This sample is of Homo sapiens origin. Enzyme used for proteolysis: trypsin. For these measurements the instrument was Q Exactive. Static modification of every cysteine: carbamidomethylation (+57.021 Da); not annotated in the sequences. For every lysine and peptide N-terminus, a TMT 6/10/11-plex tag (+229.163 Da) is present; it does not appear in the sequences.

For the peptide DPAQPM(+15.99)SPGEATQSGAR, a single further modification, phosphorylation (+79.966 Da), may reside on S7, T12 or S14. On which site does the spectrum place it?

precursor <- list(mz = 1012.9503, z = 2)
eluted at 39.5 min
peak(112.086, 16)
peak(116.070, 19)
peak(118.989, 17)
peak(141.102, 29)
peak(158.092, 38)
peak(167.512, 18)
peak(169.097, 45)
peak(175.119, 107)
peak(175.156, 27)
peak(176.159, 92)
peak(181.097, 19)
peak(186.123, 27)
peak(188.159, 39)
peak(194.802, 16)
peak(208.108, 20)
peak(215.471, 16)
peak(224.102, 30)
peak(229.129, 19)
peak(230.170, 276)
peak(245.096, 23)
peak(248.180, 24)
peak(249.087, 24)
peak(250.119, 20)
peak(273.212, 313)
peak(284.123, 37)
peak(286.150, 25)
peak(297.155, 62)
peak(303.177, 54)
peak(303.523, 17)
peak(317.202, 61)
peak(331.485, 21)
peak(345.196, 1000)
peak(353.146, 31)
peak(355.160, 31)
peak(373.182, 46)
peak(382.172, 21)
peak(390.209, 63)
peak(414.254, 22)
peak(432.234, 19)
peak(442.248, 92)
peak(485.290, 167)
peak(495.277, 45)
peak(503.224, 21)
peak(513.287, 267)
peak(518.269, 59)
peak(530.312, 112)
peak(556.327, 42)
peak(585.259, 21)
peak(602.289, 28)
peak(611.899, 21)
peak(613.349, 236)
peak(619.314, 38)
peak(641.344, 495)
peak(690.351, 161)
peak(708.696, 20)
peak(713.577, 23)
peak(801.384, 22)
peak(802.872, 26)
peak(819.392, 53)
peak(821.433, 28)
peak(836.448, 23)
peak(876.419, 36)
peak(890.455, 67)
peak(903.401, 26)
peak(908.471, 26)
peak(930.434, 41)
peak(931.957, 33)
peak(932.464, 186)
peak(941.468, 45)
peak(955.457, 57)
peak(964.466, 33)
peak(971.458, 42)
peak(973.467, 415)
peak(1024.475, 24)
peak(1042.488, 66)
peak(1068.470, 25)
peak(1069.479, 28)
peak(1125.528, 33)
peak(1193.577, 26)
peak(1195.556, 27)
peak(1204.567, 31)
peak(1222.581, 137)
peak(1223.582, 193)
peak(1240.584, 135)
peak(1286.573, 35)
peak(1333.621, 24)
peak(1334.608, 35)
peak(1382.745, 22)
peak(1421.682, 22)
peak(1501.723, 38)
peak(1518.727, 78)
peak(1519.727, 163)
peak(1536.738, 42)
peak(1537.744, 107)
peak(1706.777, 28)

The modification lies on S7, hence DPAQPM(+15.99)S(+79.97)PGEATQSGAR. Localization to S7 is in line with y7 at 690.351, y8 at 819.392 and y10 at 973.467; localization to T12 is not. There is a fit between y4 at 390.209, y7 at 690.351 and y10 at 973.467 and S7, and none between y4 at 390.209, y7 at 690.351 and y10 at 973.467 and S14.

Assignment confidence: 99%
Ion assignments:
112.086: immonium R-NH3
141.102: int PA-CO
158.092: y1-NH3
169.097: int PA
175.119: y1
229.129: y2-NH3
230.170: intact tag
245.096: int PM(+15.99)
284.123: int PGE
286.150: y3-NH3
297.155: int PAQ
303.177: y3
317.202: a1
345.196: b1
355.160: int PGEA
373.182: y4-NH3
390.209: y4
414.254: a2
442.248: b2
485.290: a3
495.277: b3-H2O
513.287: b3
518.269: y5
602.289: y6-NH3
613.349: a4
619.314: y6
641.344: b4
690.351: y7
801.384: y8-H2O
819.392: y8
821.433: b6-CH4SO
876.419: y9
955.457: y10-H2O
973.467: y10
1042.488: y11-H3PO4
1286.573: y13-H3PO4